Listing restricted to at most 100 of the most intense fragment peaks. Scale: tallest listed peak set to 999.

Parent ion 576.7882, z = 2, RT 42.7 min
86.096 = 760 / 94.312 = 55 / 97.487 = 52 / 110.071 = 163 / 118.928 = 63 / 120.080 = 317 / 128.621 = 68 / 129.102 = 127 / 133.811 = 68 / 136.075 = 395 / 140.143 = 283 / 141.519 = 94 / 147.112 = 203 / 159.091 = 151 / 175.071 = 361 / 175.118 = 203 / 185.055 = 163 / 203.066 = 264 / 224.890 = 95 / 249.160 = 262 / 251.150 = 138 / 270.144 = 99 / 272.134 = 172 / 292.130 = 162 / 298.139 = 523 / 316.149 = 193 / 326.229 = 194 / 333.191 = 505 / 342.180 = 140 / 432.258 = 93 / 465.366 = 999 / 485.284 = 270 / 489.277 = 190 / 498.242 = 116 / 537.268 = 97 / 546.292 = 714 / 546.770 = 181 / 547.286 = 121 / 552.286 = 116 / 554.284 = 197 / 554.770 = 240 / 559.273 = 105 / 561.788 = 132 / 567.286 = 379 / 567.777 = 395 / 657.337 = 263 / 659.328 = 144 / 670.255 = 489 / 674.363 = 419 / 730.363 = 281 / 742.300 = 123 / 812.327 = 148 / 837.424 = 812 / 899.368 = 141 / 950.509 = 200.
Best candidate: DSLYQGGVWK
How sure: very strong
PTMs: none | Chemical formula: C53H77N13O16 | Calculated mass: 1151.5611 Da | Explained intensity: 45% | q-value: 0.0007 | Neutral mass: 1151.562 Da | Stretches of unproven order: D1-S2, Q5-G6
Annotation:
ion	m/z
Imm-L/I	86.096
y1-H2O	129.102
Imm-Y	136.075
y1	147.112
Imm-W	159.091
a2	175.071
b2-H2O	185.055
b2	203.066
internal YQ	292.130
b3-H2O	298.139
b3	316.149
y2	333.191
y3	432.258
y4	489.277
prec-H2O²⁺	567.777
y6-NH3	657.337
y6	674.363
y7	837.424
y8	950.509

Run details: The sample under study is from Arabidopsis thaliana. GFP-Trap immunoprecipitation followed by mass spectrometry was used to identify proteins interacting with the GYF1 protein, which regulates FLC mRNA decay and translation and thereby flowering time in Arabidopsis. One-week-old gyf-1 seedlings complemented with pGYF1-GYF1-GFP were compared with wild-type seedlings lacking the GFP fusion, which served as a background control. Sample details: material: seedlings; time: 1 week old; genotype: gyf-1 complemented with pGYF1-GYF1-GFP; treatment: GFP-Trap pull-down; extract: GFP-Trap immunoprecipitate, on-bead digest. Peptides were generated by digestion with trypsin. Mass spectrometer Orbitrap Eclipse, fragmentation HCD.